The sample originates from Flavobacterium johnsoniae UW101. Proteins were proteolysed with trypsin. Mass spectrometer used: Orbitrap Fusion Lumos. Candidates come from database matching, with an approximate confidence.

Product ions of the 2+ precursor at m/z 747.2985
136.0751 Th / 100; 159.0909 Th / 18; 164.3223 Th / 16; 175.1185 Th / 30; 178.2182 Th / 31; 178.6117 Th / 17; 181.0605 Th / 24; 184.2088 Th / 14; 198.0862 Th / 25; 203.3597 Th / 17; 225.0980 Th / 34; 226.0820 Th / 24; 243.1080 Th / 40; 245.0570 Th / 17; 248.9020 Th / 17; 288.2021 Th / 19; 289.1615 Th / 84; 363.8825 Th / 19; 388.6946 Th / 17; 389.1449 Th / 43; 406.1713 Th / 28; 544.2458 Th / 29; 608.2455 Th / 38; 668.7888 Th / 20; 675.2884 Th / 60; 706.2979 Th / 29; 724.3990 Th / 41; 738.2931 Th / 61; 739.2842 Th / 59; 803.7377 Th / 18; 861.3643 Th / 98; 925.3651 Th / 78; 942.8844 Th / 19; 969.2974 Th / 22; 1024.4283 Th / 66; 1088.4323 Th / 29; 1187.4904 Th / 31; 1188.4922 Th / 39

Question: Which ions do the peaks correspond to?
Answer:
mz,ion
175.1185,y1
289.1615,y2
608.2455,y5
739.2842,y6
925.3651,y7
1088.4323,y8
243.1080,b2
406.1713,b3
544.2458,y5-CH4SO
675.2884,y6-CH4SO
861.3643,y7-CH4SO
1024.4283,y8-CH4SO
1187.4904,y9-CH4SO
225.0980,b2-H2O
226.0820,b2-NH3
389.1449,b3-NH3
738.2931,precursor-H2O²⁺
136.0751,immonium Y
159.0909,immonium W
1188.4922,y9-CH4SO iso1

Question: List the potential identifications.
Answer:
- QNYYWMM[Oxidation]GDNR - 98%

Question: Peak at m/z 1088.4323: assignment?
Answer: Ion y8 is the peak at m/z 1088.4323: the last 8 residues (YWMMGDNR), charge 1+.